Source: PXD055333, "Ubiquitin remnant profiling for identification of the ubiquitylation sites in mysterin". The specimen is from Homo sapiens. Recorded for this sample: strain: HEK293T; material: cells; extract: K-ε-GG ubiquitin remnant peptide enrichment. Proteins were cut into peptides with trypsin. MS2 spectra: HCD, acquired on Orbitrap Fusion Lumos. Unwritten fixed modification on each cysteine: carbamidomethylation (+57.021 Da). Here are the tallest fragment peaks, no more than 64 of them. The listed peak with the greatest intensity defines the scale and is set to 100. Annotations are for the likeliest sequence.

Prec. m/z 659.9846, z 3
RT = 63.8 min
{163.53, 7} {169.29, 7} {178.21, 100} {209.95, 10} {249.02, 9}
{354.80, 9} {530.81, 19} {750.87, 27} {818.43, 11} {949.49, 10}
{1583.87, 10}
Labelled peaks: 818.43 -> y6, 949.49 -> y7 +M, 750.87 -> y12++
Likeliest peptide: ASFATPYGYAMETAK(gg)QK (toss-up, 55%)
Neutral mass: 1976.932 Da